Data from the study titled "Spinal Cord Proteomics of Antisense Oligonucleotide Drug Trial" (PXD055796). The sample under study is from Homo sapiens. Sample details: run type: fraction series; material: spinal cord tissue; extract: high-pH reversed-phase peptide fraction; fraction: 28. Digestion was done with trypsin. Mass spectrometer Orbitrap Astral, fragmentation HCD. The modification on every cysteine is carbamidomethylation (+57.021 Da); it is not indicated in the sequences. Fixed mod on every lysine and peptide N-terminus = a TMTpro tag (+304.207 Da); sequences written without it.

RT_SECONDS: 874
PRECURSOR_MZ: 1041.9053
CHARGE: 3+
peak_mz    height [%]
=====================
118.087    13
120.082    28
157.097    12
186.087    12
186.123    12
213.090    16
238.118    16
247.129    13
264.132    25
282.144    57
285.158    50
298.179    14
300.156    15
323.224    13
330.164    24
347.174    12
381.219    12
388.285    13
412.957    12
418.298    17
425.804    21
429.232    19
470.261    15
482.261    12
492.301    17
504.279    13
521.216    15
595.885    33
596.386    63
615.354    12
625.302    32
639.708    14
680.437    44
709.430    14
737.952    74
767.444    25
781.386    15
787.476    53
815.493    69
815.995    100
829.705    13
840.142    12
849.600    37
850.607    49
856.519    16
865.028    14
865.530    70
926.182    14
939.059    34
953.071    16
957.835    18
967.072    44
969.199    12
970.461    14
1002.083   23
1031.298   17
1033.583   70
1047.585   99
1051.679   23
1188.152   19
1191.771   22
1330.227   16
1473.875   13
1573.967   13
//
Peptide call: LKPPFPADVGVFGCPTTVANVETV [very likely, 90%]
Monoisotopic mass: 3122.6971 Da | Intensity explained: 57% | Bond coverage: 11 of 23 | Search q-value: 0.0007 | Precursor neutral mass: 3122.694 Da
Fragment ions: 118.087 is y1; 120.082 is imm(F); 157.097 is int. VG; 186.087 is int. AN; 282.144 is int. PTT-H2O; 285.158 is int. VAN; 300.156 is int. PTT; 330.164 is y3-H2O; 418.298 is b1; 425.804 is b2(2+); 429.232 is y4-H2O; 470.261 is int. PTTVA; 596.386 is b5(2+); 625.302 is int. PPFPAD; 680.437 is b7(2+); 737.952 is b8(2+); 787.476 is b9(2+); 815.995 is b10(2+); 850.607 is b2; 856.519 is b11-H2O(2+); 865.530 is b11(2+); 939.059 is b12(2+); 1047.585 is b14(2+); 1188.152 is b17-H2O(2+); 1191.771 is b5; 1330.227 is b20-H2O(2+); 1573.967 is b9